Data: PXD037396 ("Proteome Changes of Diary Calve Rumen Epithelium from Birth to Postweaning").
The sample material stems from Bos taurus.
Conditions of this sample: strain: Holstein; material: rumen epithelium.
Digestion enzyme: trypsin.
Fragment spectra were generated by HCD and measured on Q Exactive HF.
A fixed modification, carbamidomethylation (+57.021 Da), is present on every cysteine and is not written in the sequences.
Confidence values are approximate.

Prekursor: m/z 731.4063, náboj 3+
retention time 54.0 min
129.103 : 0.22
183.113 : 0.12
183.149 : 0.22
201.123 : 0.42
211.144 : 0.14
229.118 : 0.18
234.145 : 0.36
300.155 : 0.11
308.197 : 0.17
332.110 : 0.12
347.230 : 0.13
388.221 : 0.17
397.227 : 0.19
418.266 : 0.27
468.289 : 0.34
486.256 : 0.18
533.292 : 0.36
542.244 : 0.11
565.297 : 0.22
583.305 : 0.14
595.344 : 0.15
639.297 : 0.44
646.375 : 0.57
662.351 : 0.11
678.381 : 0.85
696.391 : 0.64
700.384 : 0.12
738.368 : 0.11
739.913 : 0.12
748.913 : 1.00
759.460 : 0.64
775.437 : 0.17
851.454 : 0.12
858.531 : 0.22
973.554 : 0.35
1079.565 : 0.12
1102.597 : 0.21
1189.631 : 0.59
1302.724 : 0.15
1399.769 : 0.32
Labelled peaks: 234.145 (y2 +SK) | 347.230 (y3 +L) | 418.266 (y4 +A) | 533.292 (y5 +D) | 646.375 (y6 +L) | 759.460 (y7 +L) | 858.531 (y8 +V) | 973.554 (y9 +D) | 1102.597 (y10 +E) | 1189.631 (y11 +S) | 1302.724 (y12 +L) | 1399.769 (y13 +P) | 700.384 (y13++) | 748.913 (y14++ +P) | 229.118 (b2 +EV) | 486.256 (b4 +KE) | 583.305 (b5 +P) | 696.391 (b6 +L) | 397.227 (b7++ +P) | 129.103 (y1-H2O) | 739.913 (y14-H2O++) | 565.297 (b5-H2O) | 678.381 (b6-H2O) | 775.437 (b7-H2O) | 388.221 (b7-H2O++) | 201.123 (a2) | 183.149 (internal PL-CO) | 211.144 (internal PL) | 300.155 (internal LDA) | 308.197 (internal PLP) | 332.110 (internal SED) | 542.244 (internal PLSED) | 639.297 (internal PPLSED)
Interpretation: EVKEPLPPLSEDVLLDALSK
Match confidence: confident, 99%
Modified residues: none; Chemical formula: C99H166N22O33; Precursor error: -0.8 ppm; Share of listed intensity explained: 90%; Bond coverage: 16 of 19; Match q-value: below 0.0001; Measured neutral mass: 2191.197 Da